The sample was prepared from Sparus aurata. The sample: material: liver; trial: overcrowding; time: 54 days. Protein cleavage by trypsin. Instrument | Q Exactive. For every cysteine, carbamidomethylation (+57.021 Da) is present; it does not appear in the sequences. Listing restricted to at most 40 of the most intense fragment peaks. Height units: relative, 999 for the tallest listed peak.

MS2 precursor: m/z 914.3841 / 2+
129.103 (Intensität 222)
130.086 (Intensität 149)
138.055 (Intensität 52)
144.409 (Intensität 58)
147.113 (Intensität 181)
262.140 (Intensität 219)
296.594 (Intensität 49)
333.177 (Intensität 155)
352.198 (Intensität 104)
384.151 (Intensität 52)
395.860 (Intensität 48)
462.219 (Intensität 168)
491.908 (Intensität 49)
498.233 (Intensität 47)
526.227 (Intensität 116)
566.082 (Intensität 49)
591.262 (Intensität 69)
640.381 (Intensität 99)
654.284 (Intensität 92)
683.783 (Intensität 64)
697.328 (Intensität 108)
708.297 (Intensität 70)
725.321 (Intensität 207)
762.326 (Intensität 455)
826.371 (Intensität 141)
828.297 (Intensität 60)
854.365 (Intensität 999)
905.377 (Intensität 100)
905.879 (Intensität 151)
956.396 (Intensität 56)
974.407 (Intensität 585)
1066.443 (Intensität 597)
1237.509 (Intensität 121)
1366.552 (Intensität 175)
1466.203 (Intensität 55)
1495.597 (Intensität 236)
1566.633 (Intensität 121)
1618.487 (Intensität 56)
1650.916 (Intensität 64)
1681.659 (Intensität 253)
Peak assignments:
y1-H2O	129.103
y1-NH3	130.086
y1	147.113
y2	262.140
y3	333.177
int(PDGN)	384.151
y4	462.219
a4	498.233
b4	526.227
y5	591.262
b5	654.284
b12^2+	683.783
a6	697.328
b6-NH3	708.297
b6	725.321
y7	762.326
a7	826.371
b7	854.365
precursor-H2O^2+	905.377
precursor-NH3^2+	905.879
y9-H2O	956.396
y9	974.407
b9	1066.443
b11	1237.509
b12	1366.552
b13	1495.597
b14	1566.633
b15	1681.659
Putative peptide: [Gln->pyro-Glu]-QREEQAEPDGNEEADK (confident, 99%)
Monoisotopic mass: 1826.7555 Da | Bond coverage: 10 of 15 | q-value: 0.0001 | Taxon: Sparus aurata | Neutral mass: 1826.754 Da